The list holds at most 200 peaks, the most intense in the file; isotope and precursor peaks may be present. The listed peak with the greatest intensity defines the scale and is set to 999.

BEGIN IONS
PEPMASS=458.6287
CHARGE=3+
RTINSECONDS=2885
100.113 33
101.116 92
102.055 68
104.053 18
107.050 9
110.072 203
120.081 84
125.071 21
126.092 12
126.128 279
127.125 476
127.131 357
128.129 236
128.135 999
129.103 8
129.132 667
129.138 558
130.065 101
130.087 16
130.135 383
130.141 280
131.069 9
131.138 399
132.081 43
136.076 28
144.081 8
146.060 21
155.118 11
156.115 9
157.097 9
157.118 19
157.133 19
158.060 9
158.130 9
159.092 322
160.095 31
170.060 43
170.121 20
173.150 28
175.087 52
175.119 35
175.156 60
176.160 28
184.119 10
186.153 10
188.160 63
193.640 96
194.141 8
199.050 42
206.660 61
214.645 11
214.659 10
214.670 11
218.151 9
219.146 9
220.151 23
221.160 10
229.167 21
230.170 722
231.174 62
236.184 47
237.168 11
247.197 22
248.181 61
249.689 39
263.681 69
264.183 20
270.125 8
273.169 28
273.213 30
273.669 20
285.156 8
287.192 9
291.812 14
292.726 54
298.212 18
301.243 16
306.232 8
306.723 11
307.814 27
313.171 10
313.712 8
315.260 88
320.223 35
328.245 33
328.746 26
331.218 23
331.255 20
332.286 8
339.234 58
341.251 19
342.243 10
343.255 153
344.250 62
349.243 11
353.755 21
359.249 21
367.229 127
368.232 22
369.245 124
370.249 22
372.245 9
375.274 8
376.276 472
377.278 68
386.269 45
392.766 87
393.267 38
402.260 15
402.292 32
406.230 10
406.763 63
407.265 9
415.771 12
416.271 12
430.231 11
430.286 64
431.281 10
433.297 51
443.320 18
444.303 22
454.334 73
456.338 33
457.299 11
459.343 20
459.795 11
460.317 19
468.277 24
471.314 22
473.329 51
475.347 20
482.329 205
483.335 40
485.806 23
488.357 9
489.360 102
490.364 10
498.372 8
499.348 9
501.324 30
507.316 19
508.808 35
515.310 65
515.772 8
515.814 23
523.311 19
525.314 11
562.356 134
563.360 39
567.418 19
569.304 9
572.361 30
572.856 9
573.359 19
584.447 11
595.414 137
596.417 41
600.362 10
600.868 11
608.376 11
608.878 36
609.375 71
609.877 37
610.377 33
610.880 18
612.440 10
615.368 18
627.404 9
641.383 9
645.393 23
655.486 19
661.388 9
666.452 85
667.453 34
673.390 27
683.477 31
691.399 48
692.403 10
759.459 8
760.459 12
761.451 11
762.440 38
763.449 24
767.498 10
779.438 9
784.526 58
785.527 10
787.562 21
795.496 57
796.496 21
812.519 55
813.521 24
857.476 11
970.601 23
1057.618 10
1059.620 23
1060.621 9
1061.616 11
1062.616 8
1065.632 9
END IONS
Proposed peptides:
#1 (tmt)-RLALEWK(tmt) 90%
Elemental formula: C59[13C]8H110N14[15N]2O14 | Theoretical neutral mass: 1372.8597 Da | Matched intensity: 63% | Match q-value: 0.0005 | From protein: Uncharacterized protein (Crb1, Q8BM99) | Neutral mass: 1372.864 Da | Order not shown by the fragments: L2-L4
Explained peaks: 102.06 (immonium E) | 126.13 (tag reporter) | 127.13 (tag reporter) | 127.13 (tag reporter) | 128.13 (tag reporter) | 128.14 (tag reporter) | 129.13 (tag reporter) | 129.14 (tag reporter) | 130.14 (tag reporter) | 130.14 (tag reporter) | 131.14 (tag reporter) | 159.09 (immonium W) | 160.10 (immonium W iso1) | 193.64 (b1^2+) | 194.14 (b1^2+ iso1) | 230.17 (intact tag) | 231.17 (intact tag iso1) | 273.17 (y2-17^2+) | 273.67 (y2-17^2+ iso1) | 298.21 (int(LAL)) | 342.24 (b4^2+) | 359.25 (y1-17) | 376.28 (y1) | 377.28 (y1 iso1) | 386.27 (b1) | 406.76 (b5^2+) | 407.27 (b5^2+ iso1) | 482.33 (b2-17) | 483.34 (b2-17 iso1) | 562.36 (y2) | 563.36 (y2 iso1) | 655.49 (a4) | 666.45 (b4-17) | 667.45 (b4-17 iso1) | 673.39 (y3-18) | 683.48 (b4) | 691.40 (y3) | 692.40 (y3 iso1) | 784.53 (a5) | 785.53 (a5 iso1) | 795.50 (b5-17) | 796.50 (b5-17 iso1) | 812.52 (b5) | 813.52 (b5 iso1) | 970.60 (y6-18)

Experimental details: Sample: Mus musculus. Recorded for this sample: material: skeletal muscle. Digested with trypsin. Instrument of acquisition: Q Exactive HF.